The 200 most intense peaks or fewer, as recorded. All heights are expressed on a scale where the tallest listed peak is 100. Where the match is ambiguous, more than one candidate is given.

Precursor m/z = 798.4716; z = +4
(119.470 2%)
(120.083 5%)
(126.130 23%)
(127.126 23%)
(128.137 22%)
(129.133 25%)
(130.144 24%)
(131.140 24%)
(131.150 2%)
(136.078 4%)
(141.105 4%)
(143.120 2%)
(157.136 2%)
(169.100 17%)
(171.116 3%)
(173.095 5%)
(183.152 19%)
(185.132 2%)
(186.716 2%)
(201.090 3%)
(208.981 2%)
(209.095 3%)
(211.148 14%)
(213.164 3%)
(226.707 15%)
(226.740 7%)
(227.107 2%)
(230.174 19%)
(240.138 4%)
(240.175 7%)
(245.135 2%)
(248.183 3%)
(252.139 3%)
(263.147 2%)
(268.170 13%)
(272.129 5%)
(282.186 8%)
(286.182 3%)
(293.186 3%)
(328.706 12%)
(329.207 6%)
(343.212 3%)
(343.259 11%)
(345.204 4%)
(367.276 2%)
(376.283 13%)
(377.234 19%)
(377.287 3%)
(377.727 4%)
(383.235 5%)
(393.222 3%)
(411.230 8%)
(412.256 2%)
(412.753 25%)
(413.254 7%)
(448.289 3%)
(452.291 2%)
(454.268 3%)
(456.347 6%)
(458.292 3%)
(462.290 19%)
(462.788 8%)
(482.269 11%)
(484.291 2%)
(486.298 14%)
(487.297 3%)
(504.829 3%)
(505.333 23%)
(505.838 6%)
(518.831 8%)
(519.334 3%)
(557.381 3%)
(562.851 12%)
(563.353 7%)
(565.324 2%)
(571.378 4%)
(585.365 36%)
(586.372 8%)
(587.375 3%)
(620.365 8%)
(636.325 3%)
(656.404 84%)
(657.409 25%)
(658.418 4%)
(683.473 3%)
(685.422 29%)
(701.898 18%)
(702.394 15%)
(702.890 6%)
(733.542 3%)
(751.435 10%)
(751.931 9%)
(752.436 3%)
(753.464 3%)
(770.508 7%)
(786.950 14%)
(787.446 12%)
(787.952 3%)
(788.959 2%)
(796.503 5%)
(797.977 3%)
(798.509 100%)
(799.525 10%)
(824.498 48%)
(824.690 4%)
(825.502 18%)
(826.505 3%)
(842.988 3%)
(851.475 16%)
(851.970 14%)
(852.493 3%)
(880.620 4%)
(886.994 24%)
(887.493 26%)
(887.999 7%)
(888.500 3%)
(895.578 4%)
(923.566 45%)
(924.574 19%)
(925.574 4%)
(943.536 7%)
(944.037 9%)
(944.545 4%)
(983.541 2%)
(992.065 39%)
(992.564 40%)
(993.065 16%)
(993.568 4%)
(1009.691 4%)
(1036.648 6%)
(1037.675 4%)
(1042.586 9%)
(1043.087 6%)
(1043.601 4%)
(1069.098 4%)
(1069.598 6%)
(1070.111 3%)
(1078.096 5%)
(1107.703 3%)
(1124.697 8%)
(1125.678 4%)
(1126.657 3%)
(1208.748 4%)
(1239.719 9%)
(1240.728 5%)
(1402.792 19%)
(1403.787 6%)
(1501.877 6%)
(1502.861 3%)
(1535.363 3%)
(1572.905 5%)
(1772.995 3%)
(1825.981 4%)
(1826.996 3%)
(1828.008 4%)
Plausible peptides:
1. [+229.1629]-ANAVAPAVIATPLAEAVYDDEFK[+229.1629]K[+229.1629] (prob. 0.99)
Modified residues: a TMT 6/10/11-plex tag on the N-terminus, a TMT 6/10/11-plex tag on K23 and a TMT 6/10/11-plex tag on K24 | Molecular formula: C138[13C]12H239N30[15N]3O42 | Intensity explained: 74% | Bonds covered: 21 of 23 | Taxon: Arabidopsis thaliana | Neutral mass: 3189.857 Da | Order taken from the database: A1-A3
Fragment annotation: Imm-F at 120.083; tag reporter at 126.130; tag reporter at 127.126; tag reporter at 128.137; tag reporter at 129.133; tag reporter at 130.144; tag reporter at 131.140; tag reporter at 131.150; Imm-Y at 136.078; AP-28 internal at 141.105; AV-28 internal at 143.120; IA-28 internal at 157.136; AP internal at 169.100; AV internal at 171.116; AT internal at 173.095; PL-28 internal at 183.152; IA internal at 185.132; AE internal at 201.090; PL internal at 211.148; VI internal at 213.164; intact tag at 230.174; APA internal at 240.138; VY internal at 263.147; VAP internal at 268.170; AEA internal at 272.129; PLA internal at 282.186; IAT internal at 286.182; y_2^2+ at 367.276; y_1 at 376.283; y_1 isotope at 377.287; IATP internal at 383.235; PLAE internal at 411.230; PAVIA internal at 452.291; a_3 at 458.292; PLAEA internal at 482.269; b_3 at 486.298; b_3 isotope at 487.297; y_4^2+ at 505.333; y_4^2+ isotope at 505.838; y_5^2+ at 562.851; y_5^2+ isotope at 563.353; b_4 at 585.365; b_4 isotope at 586.372; b_4 2nd isotope at 587.375; y_6^2+ at 620.365; b_5 at 656.404; b_5 isotope at 657.409; b_5 2nd isotope at 658.418; y_7^2+ at 701.898; y_7^2+ isotope at 702.394; y_7^2+ 2nd isotope at 702.890; y_2 at 733.542; y_8^2+ at 751.435; y_8^2+ isotope at 751.931; y_8^2+ 2nd isotope at 752.436; b_6 at 753.464; y_9^2+ at 786.950; y_9^2+ isotope at 787.446; y_9^2+ 2nd isotope at 787.952; a_7 at 796.503; b_7 at 824.498; b_7 isotope at 825.502; b_7 2nd isotope at 826.505; y_10^2+ at 851.475; y_10^2+ isotope at 851.970; y_3 at 880.620; y_11^2+ at 886.994; y_11^2+ isotope at 887.493; y_11^2+ 2nd isotope at 887.999; y_11^2+ 3rd isotope at 888.500; a_8 at 895.578; b_8 at 923.566; b_8 isotope at 924.574; b_8 2nd isotope at 925.574; y_12^2+ at 943.536; y_12^2+ isotope at 944.037; y_12^2+ 2nd isotope at 944.545; y_13-17^2+ at 983.541; y_13^2+ at 992.065; y_13^2+ isotope at 992.564; y_13^2+ 2nd isotope at 993.065; y_13^2+ 3rd isotope at 993.568; b_9 at 1036.648; y_14^2+ at 1042.586; y_14^2+ isotope at 1043.087; y_14^2+ 2nd isotope at 1043.601; y_15-18^2+ at 1069.098; y_15-17^2+ at 1069.598; y_15-17^2+ isotope at 1070.111; y_15^2+ at 1078.096; b_10 at 1107.703; y_5 at 1124.697; b_11 at 1208.748; y_6 at 1239.719; y_6 isotope at 1240.728; y_7 at 1402.792; y_7 isotope at 1403.787; y_8 at 1501.877; y_8 isotope at 1502.861; y_9 at 1572.905; y_11 at 1772.995

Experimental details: Species sampled: Arabidopsis thaliana. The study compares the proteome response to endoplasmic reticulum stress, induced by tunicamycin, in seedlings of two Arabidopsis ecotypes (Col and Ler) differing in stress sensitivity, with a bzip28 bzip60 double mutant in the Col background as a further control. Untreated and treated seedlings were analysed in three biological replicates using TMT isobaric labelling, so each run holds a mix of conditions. Digestion was done with trypsin. The mass spectrometer used was Q Exactive, with HCD as the fragmentation method.